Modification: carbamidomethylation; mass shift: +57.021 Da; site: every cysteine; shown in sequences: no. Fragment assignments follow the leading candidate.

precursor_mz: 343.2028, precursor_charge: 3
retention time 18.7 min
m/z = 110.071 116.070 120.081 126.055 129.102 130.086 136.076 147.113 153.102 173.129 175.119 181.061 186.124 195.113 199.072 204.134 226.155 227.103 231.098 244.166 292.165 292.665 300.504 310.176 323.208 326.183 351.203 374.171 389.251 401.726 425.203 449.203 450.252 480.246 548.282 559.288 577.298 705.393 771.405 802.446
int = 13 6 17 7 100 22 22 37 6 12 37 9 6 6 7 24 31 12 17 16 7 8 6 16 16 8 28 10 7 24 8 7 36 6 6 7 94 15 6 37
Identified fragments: [(120.081, "immonium F"), (129.102, "y1-H2O"), (130.086, "y1-NH3"), (147.113, "y1"), (153.102, "b3-H2O++"), (186.124, "y2-H2O"), (195.113, "int PP"), (204.134, "y2"), (226.155, "b2"), (227.103, "int PE"), (300.504, "y8+++"), (323.208, "b3"), (351.203, "y3"), (374.171, "int PEF"), (401.726, "y7++"), (450.252, "y8++"), (480.246, "y4"), (559.288, "y5-H2O"), (577.298, "y5"), (705.393, "y6"), (802.446, "y7")]
Assignment: KPPKPEFGK 0.99
Mods: none
Calculated monoisotopic mass: 1026.5862 Da
Share of listed intensity explained: 71%
Protein match: PML-RARA-regulated adapter molecule 1 (PRAM1, Q96QH2)
Protein's organism: Homo sapiens
Observed mass: 1026.587 Da

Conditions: The sample comes from Homo sapiens. Experimental condition: clinical group: histologically normal; time: adult; material: natural killer cells; extract: SDS-PAGE gel protein fractionation; method: gel fractionation, LTQ Orbitrap Elite; fraction: 08. For digestion, trypsin was used. Precursor fragmentation: HCD.